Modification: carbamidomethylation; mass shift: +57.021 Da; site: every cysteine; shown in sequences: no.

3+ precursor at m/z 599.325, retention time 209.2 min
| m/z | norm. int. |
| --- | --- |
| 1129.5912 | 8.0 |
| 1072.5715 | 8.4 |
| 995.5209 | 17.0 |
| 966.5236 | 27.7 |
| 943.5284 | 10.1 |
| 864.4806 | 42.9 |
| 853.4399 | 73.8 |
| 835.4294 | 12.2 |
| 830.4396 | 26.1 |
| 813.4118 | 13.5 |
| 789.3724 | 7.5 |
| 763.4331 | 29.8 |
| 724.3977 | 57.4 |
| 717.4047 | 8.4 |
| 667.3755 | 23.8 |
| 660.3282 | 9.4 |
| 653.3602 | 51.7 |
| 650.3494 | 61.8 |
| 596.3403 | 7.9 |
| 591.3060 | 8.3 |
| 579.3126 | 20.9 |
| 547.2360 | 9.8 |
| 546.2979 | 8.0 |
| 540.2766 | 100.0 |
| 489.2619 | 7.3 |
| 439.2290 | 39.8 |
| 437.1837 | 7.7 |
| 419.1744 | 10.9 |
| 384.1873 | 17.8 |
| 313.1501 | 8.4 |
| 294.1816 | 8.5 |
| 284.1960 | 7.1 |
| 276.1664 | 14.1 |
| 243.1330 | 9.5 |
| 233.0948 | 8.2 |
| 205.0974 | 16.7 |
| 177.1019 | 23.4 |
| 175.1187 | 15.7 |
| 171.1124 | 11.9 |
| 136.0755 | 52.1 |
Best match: LGLPTNAYIEALTYTR (confidence 99%)
Calculated monoisotopic mass: 1794.9516 Da
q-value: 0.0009
Observed mass: 1794.953 Da
Cleavage: one end was not made by the enzyme
Order not shown by the fragments: L1-G2, P4-N6
Peak annotations: 175.1187 [y(1) +R] | 276.1664 [y(2) +T] | 439.2290 [y(3) +Y] | 540.2766 [y(4) +T] | 653.3602 [y(5) +L] | 724.3977 [y(6) +A] | 853.4399 [y(7) +E] | 966.5236 [y(8) +I] | 1129.5912 [y(9) +Y] | 171.1124 [b(2) +LG] | 284.1960 [b(3) +L] | 596.3403 [b(6) +PTN] | 667.3755 [b(7) +A] | 830.4396 [b(8) +Y] | 943.5284 [b(9) +I] | 1072.5715 [b(10) +E] | 835.4294 [y(7)-H2O] | 579.3126 [b(6)-NH3] | 650.3494 [b(7)-NH3] | 813.4118 [b(8)-NH3] | 243.1330 [IE internal] | 313.1501 [PTN internal] | 384.1873 [PTNA internal] | 136.0755 [Imm-Y]

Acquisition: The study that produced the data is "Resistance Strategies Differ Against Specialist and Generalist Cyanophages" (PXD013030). Proteins extracted in 2% SDC with sonication, reduced, alkylated and digested twice with trypsin, desalted on C18 tips; label-free reverse-phase nanoLC (180 min gradient) on a Q Exactive Plus, positive mode, top-10 HCD. The sample: organism: Synechococcus; treatment: cyanophage infection. Proteins were proteolysed with trypsin. For these spectra the fragmentation method was HCD.